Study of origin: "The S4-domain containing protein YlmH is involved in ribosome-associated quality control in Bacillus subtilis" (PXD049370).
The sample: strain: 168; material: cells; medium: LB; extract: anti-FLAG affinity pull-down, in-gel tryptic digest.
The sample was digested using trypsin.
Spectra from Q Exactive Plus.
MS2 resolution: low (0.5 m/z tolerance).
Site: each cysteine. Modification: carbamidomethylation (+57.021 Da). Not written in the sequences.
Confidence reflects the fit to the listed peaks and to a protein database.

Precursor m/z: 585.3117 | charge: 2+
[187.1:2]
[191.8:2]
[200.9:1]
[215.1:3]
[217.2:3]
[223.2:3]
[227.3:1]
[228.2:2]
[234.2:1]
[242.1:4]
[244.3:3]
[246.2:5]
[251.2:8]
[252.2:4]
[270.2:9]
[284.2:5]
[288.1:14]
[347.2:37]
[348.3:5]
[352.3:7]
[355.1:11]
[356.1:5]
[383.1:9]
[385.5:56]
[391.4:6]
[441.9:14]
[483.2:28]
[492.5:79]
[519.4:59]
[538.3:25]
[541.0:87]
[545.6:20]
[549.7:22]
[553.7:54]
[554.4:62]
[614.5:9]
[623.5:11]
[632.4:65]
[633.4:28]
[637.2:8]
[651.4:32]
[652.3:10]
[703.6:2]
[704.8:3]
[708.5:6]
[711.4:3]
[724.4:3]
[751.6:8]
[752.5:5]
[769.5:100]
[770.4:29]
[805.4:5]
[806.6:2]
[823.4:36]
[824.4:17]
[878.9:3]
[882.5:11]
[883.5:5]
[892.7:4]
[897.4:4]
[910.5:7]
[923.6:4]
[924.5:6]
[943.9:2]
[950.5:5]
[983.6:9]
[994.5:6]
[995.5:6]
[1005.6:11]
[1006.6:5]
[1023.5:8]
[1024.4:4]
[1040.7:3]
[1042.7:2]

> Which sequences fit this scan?
ADTLHLGDSLK (very high, 99%)

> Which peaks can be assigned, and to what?
mz,ion
187.1,b2
251.2,y5-H2O(2+)
270.2,b3-H2O
288.1,b3
347.2,y3
383.1,b4-H2O
385.5,y7(2+)
441.9,y8(2+)
492.5,y9(2+)
519.4,y5
538.3,b5
549.7,y10(2+)
632.4,y6
633.4,y6 isotope
651.4,b6
652.3,b6 isotope
708.5,b7
769.5,y7
770.4,y7 isotope
805.4,b8-H2O
823.4,b8
824.4,b8 isotope
882.5,y8
883.5,y8 isotope
910.5,b9
983.6,y9
1005.6,b10-H2O
1006.6,b10-H2O isotope
1023.5,b10
1024.4,b10 isotope